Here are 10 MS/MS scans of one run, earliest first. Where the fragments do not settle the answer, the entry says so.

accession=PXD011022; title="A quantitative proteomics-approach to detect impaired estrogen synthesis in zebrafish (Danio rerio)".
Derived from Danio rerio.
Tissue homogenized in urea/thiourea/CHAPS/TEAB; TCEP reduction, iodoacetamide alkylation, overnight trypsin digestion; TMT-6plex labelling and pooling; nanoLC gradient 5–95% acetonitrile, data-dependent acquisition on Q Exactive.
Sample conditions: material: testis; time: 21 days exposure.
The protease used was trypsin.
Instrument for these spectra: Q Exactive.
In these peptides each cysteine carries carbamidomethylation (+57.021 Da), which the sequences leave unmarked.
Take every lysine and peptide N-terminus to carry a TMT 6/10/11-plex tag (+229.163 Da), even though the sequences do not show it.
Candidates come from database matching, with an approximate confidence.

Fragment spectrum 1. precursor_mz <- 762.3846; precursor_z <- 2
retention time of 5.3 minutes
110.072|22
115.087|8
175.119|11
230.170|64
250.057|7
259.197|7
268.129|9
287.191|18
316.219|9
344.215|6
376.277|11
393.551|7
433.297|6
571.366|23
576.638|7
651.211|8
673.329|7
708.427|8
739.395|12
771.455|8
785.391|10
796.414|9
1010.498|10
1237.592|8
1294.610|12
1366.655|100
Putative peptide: GGP[+15.9949]GPQGPSGASGPR
Match confidence: 40%
Matched peaks: y_1 175.119, tag ion 230.170, a_1 259.197, int P[+15.9949]GP 268.129, b_1 287.191, a_2 316.219, b_2 344.215, b_6 739.395, y_9 785.391, b_7 796.414, y_11 1010.498, y_14 1237.592

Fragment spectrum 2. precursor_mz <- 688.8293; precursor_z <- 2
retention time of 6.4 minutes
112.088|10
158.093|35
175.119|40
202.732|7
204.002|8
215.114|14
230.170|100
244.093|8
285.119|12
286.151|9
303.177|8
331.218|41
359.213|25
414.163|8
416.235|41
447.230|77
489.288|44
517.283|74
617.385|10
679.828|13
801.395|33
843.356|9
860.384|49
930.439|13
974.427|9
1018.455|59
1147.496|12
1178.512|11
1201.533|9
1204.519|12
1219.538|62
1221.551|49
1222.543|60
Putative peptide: EGTP[+15.9949]GNEGSAGR
Match confidence: 70%
Matched peaks: imm. R-NH3 112.088, y_1-NH3 158.093, y_1 175.119, y_2-NH3 215.114, tag ion 230.170, int NE 244.093, int P[+15.9949]GN 285.119, y_3-NH3 286.151, y_3 303.177, a_1 331.218, b_1 359.213, int P[+15.9949]GNE 414.163, b_2 416.235, y_5 447.230, a_3 489.288, b_3 517.283, p-H2O^2 679.828, b_6 801.395, y_9-NH3 843.356, y_9 860.384, b_7 930.439, y_11 1018.455

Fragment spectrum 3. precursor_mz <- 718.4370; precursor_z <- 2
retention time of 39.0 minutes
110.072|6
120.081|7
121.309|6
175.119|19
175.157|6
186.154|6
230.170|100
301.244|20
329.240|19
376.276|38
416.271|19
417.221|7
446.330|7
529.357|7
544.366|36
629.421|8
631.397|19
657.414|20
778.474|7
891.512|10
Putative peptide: VSLQFSPAK with an M+1 precursor
Match confidence: 99%
Matched peaks: imm. F 120.081, tag ion 230.170, a_1 301.244, b_1 329.240, y_1 376.276, b_2 416.271, b_3 529.357, y_3 544.366, a_4 629.421, y_4 631.397, b_4 657.414, y_5 778.474, b_6 891.512

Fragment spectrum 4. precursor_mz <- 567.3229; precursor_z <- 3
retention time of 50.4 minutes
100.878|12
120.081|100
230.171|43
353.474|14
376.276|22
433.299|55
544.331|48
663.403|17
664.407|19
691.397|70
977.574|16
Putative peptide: AVSGFFTANAAGK with an M+1 precursor
Match confidence: 90%
Matched peaks: imm. F 120.081, tag ion 230.171, y_1 376.276, y_2 433.299, b_4 544.331, a_5 663.403, a_5 13C 664.407, b_5 691.397

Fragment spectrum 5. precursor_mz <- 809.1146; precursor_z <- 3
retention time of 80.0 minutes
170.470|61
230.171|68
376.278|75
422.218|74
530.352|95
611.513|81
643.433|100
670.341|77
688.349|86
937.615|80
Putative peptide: NDQTPGPAAYMLPPVLGPK with an M+1 precursor
Match confidence: 60%
Matched peaks: tag ion 230.171, y_1 376.278, y_3 530.352, y_4 643.433, b_4-H2O 670.341, b_4 688.349

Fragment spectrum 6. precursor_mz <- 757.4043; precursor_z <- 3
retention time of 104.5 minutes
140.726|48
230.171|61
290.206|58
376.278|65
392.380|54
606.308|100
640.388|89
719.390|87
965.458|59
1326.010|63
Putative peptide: FNDLMDNLPLPEYTK with an M+2 precursor
Match confidence: 90%
Matched peaks: tag ion 230.171, y_1 376.278, b_3 606.308, y_3 640.388, b_4 719.390, b_6 965.458

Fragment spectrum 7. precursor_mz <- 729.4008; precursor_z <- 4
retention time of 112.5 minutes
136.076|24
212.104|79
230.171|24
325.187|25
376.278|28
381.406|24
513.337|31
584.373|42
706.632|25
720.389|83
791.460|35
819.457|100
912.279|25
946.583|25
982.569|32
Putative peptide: FQTNVPN[+0.9840]IYAIGDVVAGPMLAHK
Match confidence: 55%
Not ruled out: FQTNVPNIYAIGDVVAGPMLAHK with an M+1 precursor - 30%
Matched peaks, assuming the first: imm. Y 136.076, tag ion 230.171, int VAGP 325.187, y_1 376.278, y_2 513.337, y_3 584.373, b_4 720.389, a_5 791.460, b_5 819.457, y_7 982.569

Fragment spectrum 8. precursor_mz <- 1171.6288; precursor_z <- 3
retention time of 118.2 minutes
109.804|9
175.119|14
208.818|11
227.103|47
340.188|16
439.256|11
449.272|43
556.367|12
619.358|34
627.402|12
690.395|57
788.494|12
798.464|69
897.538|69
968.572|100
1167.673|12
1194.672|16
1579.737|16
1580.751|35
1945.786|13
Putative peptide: AALAAGNVAPELVNSVIIGNVMQSSADAPYIAR with an M+1 precursor
Match confidence: 85%
Matched peaks: y_1 175.119, int PE 227.103, int PEL 340.188, int PELV 439.256, b_4 556.367, y_5 619.358, b_5 627.402, y_6 690.395, b_7 798.464, b_8 897.538, b_9 968.572, b_11 1194.672

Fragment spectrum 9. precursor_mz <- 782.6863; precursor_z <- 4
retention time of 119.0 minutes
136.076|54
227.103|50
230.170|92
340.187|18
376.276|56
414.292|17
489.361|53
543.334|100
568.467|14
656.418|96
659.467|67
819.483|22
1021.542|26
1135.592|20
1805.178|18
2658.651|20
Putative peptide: ALELYSDNIPAPELQEVLNEGILK with an M+1 precursor
Match confidence: 90%
Matched peaks: imm. Y 136.076, int PE 227.103, tag ion 230.170, int PEL 340.187, y_1 376.276, b_2 414.292, y_2 489.361, b_3 543.334, b_4 656.418, y_4 659.467, b_5 819.483, b_7 1021.542, b_8 1135.592

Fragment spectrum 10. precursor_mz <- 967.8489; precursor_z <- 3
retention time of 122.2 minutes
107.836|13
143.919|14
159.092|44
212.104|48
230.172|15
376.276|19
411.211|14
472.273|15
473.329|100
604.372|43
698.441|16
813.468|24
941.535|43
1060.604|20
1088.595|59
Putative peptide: NQLLDQFPNIDDWLNQIMPK with an M+1 precursor
Match confidence: 85%
Matched peaks: imm. W 159.092, int PN 212.104, tag ion 230.172, y_1 376.276, b_2 472.273, y_2 473.329, y_3 604.372, b_4 698.441, b_5 813.468, b_6 941.535, a_7 1060.604, b_7 1088.595